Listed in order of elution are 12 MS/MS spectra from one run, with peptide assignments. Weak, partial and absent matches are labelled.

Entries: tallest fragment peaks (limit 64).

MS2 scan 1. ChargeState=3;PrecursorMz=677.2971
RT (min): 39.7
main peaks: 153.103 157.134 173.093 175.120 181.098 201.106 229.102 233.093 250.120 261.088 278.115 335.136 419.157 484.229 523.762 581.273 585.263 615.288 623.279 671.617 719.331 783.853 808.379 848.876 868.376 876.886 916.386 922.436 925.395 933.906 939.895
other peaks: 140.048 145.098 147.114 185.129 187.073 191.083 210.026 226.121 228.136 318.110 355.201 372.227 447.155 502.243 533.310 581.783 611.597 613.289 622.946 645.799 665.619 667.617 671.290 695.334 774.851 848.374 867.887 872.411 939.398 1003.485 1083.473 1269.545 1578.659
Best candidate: YNGEEFEDKRYDGHDR (0.99)
Precursor error: +6.5 ppm
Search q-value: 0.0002
Identified fragments:
m/z 175.12: y1
m/z 187.07: GE internal
m/z 250.12: a2
m/z 261.09: b2-NH3
m/z 278.12: b2
m/z 318.11: b3-NH3
m/z 335.14: b3
m/z 447.16: b4-NH3
m/z 484.23: y4
m/z 523.76: y8 2+
m/z 581.27: y9 2+
m/z 645.80: y10 2+
m/z 671.29: prec-H2O 3+
m/z 671.62: prec-NH3 3+
m/z 719.33: y11 2+
m/z 774.85: y12-H2O 2+
m/z 783.85: y12 2+
m/z 848.37: y13 2+
m/z 848.88: y13 2+ 13C
m/z 867.89: y14-H2O 2+
m/z 868.38: y14-NH3 2+
m/z 876.89: y14 2+
m/z 925.40: y15-NH3 2+
m/z 933.91: y15 2+

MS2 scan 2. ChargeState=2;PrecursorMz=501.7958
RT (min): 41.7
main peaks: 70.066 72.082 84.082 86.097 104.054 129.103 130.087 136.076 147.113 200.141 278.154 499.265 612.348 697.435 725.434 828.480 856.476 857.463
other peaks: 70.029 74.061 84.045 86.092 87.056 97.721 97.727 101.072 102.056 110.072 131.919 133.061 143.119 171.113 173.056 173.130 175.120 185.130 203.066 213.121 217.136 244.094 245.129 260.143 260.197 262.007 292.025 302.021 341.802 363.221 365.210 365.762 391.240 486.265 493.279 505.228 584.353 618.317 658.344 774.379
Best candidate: NRVEIIMK (0.85) / other (0.15)
Precursor error: +7.8 ppm
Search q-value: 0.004
Identified fragments:
m/z 72.08: imm. V
m/z 84.05: imm. E-H2O
m/z 84.08: imm. K-NH3
m/z 86.10: imm. L/I
m/z 87.06: a1
m/z 102.06: imm. E
m/z 104.05: imm. M
m/z 129.10: y1-H2O
m/z 130.09: y1-NH3
m/z 147.11: y1
m/z 260.14: y2-H2O
m/z 278.15: y2
m/z 363.22: b6 2+
m/z 391.24: y3
m/z 493.28: prec-NH3 2+
m/z 499.27: b4
m/z 584.35: a5
m/z 612.35: b5
m/z 697.44: a6
m/z 725.43: b6
m/z 828.48: a7
m/z 856.48: b7

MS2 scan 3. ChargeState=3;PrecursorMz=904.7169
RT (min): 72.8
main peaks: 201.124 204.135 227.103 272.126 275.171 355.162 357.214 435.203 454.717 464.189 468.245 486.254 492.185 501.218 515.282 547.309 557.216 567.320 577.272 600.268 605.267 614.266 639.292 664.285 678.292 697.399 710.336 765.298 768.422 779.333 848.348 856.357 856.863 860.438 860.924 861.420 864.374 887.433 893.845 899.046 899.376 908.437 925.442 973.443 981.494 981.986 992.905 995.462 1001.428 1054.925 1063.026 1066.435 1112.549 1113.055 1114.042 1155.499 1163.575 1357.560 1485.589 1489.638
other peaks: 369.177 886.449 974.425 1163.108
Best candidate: [Gln->pyro-Glu]-QQDHIC[Carbamidomethyl]VHPEQSDC[Carbamidomethyl]SPTAGFC[Carbamidomethyl]AGK (0.99)
Precursor error: +4.6 ppm
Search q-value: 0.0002
Identified fragments:
m/z 204.14: y2
m/z 227.10: PE internal
m/z 275.17: y3
m/z 355.16: PEQ internal
m/z 435.20: y4
m/z 454.72: y9 2+
m/z 464.19: a4
m/z 492.19: b4
m/z 501.22: b8 2+
m/z 577.27: a5
m/z 605.27: b5
m/z 614.27: b10 2+
m/z 639.29: y6
m/z 678.29: b11 2+
m/z 710.34: y7
m/z 765.30: b6
m/z 779.33: b13 2+
m/z 856.36: y16 2+
m/z 856.86: y16 2+ 13C
m/z 864.37: b7
m/z 893.85: b15-H2O 2+
m/z 899.05: prec-NH3 3+
m/z 899.38: prec-NH3 3+ 13C
m/z 908.44: y9
m/z 974.43: y18 2+
m/z 992.91: b17-H2O 2+
m/z 995.46: y10
m/z 1001.43: b8
m/z 1155.50: y11
m/z 1357.56: y13
m/z 1485.59: y14

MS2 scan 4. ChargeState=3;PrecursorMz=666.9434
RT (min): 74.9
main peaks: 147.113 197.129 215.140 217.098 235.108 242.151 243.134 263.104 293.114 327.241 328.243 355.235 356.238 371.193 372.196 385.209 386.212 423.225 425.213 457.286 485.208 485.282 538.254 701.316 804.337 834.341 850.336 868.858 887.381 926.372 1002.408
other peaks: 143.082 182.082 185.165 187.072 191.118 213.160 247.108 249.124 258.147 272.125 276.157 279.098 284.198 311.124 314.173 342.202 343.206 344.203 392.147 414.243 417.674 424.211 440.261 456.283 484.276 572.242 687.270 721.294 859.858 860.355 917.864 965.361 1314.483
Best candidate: FDEGRNDYDGEYDFEK (0.99)
Precursor error: +8.4 ppm
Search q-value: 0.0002
Identified fragments:
m/z 147.11: y1
m/z 235.11: a2
m/z 258.15: y2-H2O
m/z 263.10: b2
m/z 276.16: y2
m/z 392.15: b3
m/z 417.67: b7 2+
m/z 423.23: y3
m/z 538.25: y4
m/z 701.32: y5
m/z 804.34: y13 2+
m/z 834.34: b7
m/z 859.86: y14-H2O 2+
m/z 860.36: y14-H2O 2+ 13C
m/z 868.86: y14 2+
m/z 887.38: y7
m/z 917.86: y15-NH3 2+
m/z 926.37: y15 2+
m/z 1002.41: y8

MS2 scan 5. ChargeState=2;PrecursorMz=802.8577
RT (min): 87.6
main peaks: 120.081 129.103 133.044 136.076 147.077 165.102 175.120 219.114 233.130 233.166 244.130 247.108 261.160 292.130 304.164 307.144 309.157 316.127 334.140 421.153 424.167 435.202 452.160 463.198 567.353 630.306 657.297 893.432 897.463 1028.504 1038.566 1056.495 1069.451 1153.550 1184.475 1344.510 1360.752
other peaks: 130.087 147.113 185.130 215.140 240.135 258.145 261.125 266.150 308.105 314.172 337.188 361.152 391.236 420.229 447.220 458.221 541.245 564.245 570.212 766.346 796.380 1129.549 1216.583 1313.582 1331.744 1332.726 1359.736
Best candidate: SGFC[Carbamidomethyl]PYPGGAIC[Carbamidomethyl]YR (0.90)
Precursor error: +6.0 ppm
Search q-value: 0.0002
Identified fragments:
m/z 120.08: imm. F
m/z 133.04: imm. C(cam)
m/z 136.08: imm. Y
m/z 175.12: y1
m/z 292.13: b3
m/z 421.15: C[Carbamidomethyl]PY internal
m/z 424.17: a4
m/z 447.22: y8 2+
m/z 452.16: b4
m/z 657.30: y11 2+
m/z 796.38: y7
m/z 893.43: y8
m/z 1056.50: y9
m/z 1153.55: y10
m/z 1313.58: y11
Likely co-fragmented peptide: LFC[Carbamidomethyl]DTC[Carbamidomethyl]DC[Carbamidomethyl]LIC[Carbamidomethyl]K, charge 2, m/z 802.83; its peaks: y1 147.11, b2 261.16, y2 307.14, y3 420.23, y8 1069.45, y9 1184.48, y10 1344.51

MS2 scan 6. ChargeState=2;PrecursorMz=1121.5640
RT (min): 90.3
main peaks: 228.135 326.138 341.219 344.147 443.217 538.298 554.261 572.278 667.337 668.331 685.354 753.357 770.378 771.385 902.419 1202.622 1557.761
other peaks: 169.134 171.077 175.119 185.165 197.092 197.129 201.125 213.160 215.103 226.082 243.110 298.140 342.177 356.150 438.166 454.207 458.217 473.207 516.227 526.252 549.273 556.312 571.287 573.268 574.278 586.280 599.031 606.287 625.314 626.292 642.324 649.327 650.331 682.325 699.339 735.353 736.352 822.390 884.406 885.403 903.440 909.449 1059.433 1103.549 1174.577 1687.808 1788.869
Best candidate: IVQNTEPEEPPVGVFTSENR (0.90)
Precursor error: +9.9 ppm
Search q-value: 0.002
Identified fragments:
m/z 169.13: PV-CO internal
m/z 175.12: y1
m/z 185.17: a2
m/z 197.13: PV internal
m/z 213.16: b2
m/z 228.14: VQ internal
m/z 243.11: QN internal
m/z 341.22: b3
m/z 342.18: VQN internal
m/z 356.15: EPE internal
m/z 538.30: b5-H2O
m/z 556.31: b5
m/z 606.29: y5
m/z 667.34: b6-H2O
m/z 668.33: b6-NH3
m/z 685.35: b6
m/z 753.36: y6
m/z 770.38: y14-H2O 2+
m/z 909.45: y8
m/z 1202.62: y11
m/z 1557.76: y14

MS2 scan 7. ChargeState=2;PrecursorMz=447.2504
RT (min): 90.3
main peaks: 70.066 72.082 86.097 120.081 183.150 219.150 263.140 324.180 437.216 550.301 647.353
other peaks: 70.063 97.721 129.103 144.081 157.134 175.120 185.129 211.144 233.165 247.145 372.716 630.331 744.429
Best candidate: FVPLFDR (0.95)
Precursor error: +6.2 ppm
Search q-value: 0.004
Identified fragments:
m/z 70.07: imm. P
m/z 72.08: imm. V
m/z 86.10: imm. L/I
m/z 120.08: imm. F
m/z 175.12: y1
m/z 183.15: PL-CO internal
m/z 211.14: PL internal
m/z 219.15: a2
m/z 247.15: b2
m/z 324.18: y5 2+
m/z 437.22: y3
m/z 550.30: y4
m/z 630.33: y5-NH3
m/z 647.35: y5

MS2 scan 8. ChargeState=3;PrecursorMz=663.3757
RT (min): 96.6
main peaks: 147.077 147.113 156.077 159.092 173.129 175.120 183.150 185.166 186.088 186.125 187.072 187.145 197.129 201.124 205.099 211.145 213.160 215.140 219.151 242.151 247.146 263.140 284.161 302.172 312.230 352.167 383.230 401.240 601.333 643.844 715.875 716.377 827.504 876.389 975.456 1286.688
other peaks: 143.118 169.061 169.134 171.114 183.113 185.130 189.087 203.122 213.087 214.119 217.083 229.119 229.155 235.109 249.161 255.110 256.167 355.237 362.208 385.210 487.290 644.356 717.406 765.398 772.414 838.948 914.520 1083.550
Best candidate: IVVFVGSPIESDEKEIVK (0.90)
Precursor error: +8.8 ppm
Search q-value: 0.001
Identified fragments:
m/z 147.11: y1
m/z 185.17: a2
m/z 213.16: b2
m/z 229.16: y2-NH3
m/z 312.23: b3
m/z 643.84: y11 2+
m/z 715.88: y13 2+
m/z 716.38: y13 2+ 13C
m/z 838.95: y15 2+
m/z 1286.69: y11

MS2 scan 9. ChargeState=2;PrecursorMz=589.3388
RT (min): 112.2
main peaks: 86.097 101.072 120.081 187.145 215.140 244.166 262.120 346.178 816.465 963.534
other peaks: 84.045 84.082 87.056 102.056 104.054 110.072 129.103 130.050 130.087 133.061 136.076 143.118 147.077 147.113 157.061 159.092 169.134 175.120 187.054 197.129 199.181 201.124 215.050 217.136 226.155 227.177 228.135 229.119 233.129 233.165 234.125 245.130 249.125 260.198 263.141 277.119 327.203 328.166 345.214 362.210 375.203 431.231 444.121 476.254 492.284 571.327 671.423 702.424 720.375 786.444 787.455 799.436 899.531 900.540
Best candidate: TLFNIPFTPK (0.99)
Precursor error: +7.4 ppm
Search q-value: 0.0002
Identified fragments:
m/z 84.08: imm. K-NH3
m/z 86.10: imm. L/I
m/z 87.06: imm. N
m/z 120.08: imm. F
m/z 129.10: y1-H2O
m/z 130.09: y1-NH3
m/z 147.11: y1
m/z 187.15: a2
m/z 197.13: b2-H2O
m/z 215.14: b2
m/z 217.14: PF-CO internal
m/z 226.16: y2-H2O
m/z 228.14: NI internal
m/z 234.13: FN-CO internal
m/z 244.17: y2
m/z 245.13: PF internal
m/z 249.13: FT internal
m/z 262.12: FN internal
m/z 327.20: y3-H2O
m/z 328.17: PFT-H2O internal
m/z 345.21: y3
m/z 346.18: PFT internal
m/z 362.21: b3
m/z 375.20: LFN internal
m/z 476.25: b4
m/z 492.28: y4
m/z 571.33: b5-H2O
m/z 702.42: y6
m/z 799.44: y7-NH3
m/z 816.47: y7
m/z 963.53: y8

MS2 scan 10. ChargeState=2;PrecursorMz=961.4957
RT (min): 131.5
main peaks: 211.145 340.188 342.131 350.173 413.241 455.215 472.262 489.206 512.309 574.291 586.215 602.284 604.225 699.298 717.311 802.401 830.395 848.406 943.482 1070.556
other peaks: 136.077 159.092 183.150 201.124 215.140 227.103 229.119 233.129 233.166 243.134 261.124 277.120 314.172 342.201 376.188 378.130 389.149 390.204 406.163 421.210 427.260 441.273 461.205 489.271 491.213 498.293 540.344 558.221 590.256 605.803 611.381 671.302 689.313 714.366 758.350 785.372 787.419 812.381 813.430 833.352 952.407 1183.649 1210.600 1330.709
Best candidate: VSFEEFLPIYTSAYQK (0.60) / other (0.40)
Identified fragments:
m/z 136.08: imm. Y
m/z 421.21: y3-NH3
m/z 1070.56: y9
m/z 1183.65: y10
m/z 1330.71: y11

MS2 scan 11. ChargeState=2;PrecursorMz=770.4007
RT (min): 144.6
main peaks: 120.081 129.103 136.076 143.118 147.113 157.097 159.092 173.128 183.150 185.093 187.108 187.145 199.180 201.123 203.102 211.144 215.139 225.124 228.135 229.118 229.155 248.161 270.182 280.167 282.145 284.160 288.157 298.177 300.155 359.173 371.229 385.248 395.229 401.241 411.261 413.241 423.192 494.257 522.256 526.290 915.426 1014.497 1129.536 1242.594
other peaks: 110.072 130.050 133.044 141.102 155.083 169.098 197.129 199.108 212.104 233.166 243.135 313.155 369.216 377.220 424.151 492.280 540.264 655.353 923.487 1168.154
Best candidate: SPLLDVMEYMITK (0.99)
Precursor error: +9.4 ppm
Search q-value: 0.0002
Identified fragments:
m/z 129.10: y1-H2O
m/z 136.08: imm. Y
m/z 147.11: y1
m/z 157.10: a2
m/z 185.09: b2
m/z 248.16: y2
m/z 270.18: a3
m/z 280.17: b3-H2O
m/z 298.18: b3
m/z 411.26: b4
m/z 492.28: y4
m/z 526.29: b5
m/z 655.35: y5
m/z 915.43: y7
m/z 1014.50: y8
m/z 1129.54: y9
m/z 1242.59: y10

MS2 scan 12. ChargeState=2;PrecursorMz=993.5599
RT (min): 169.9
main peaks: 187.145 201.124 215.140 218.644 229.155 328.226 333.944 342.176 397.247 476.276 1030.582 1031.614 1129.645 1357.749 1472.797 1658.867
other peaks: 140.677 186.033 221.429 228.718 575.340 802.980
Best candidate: TLLSVDDLVEQVVVTLDK (0.90)
Precursor error: +6.0 ppm
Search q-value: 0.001
Identified fragments:
m/z 187.15: a2
m/z 201.12: LS internal
m/z 215.14: b2
m/z 328.23: b3
m/z 397.25: b4-H2O
m/z 476.28: y4
m/z 575.34: y5
m/z 1030.58: y9
m/z 1129.65: y10
m/z 1357.75: y12
m/z 1472.80: y13
m/z 1658.87: y15

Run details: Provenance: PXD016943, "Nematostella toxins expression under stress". Origin (species): Nematostella vectensis. Sample conditions: material: whole polyps (3 females pooled); strain: North Carolina population; treatment: control (20 °C, normal conditions). Peptides were generated by digestion with trypsin. Acquired on Q Exactive with HCD.